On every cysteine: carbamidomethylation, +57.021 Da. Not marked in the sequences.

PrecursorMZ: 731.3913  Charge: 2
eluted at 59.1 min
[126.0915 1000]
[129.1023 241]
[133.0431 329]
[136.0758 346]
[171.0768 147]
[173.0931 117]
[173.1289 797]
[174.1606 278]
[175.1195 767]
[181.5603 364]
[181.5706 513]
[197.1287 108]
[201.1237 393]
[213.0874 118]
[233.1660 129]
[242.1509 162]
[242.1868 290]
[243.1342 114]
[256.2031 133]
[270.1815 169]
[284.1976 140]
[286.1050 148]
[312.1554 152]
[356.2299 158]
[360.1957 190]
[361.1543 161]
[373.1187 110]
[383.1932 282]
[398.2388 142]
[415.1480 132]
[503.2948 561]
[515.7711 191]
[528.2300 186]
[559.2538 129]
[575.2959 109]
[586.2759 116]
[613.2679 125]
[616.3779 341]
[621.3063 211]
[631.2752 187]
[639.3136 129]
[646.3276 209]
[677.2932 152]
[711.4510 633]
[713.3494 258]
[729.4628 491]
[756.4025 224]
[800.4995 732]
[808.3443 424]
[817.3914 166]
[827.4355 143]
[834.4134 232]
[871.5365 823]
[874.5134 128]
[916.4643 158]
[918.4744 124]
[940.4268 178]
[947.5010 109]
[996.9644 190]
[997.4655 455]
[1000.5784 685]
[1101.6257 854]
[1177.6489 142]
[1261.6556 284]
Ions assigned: 133.0431 (immonium C(cam)); 173.1289 (a2); 175.1195 (y1); 201.1237 (b2); 242.1509 (IQ internal); 356.2299 (y6-H2O(2+)); 361.1543 (b3); 503.2948 (y4); 616.3779 (y5); 711.4510 (y6-H2O); 729.4628 (y6); 800.4995 (y7); 871.5365 (y8); 1000.5784 (y9); 1101.6257 (y10); 1261.6556 (y11)
Peptide: SLCTEAALISIQR
How sure: 0.99
Modifications: only the fixed ones
Bonds covered: 9 of 12
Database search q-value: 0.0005
Source protein: ATPase histone chaperone YTA7 (YTA7, P40340)
Residues: 628-640
Organism: Saccharomyces cerevisiae

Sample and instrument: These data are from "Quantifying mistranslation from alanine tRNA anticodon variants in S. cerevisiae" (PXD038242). The sample was prepared from Saccharomyces cerevisiae. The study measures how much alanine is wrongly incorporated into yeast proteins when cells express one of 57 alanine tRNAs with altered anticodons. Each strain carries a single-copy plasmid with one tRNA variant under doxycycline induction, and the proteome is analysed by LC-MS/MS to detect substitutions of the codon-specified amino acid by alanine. Recorded for this sample: material: cells; medium: medium lacking leucine and uracil. Protein cleavage by trypsin. Acquisition: HCD on Orbitrap Eclipse.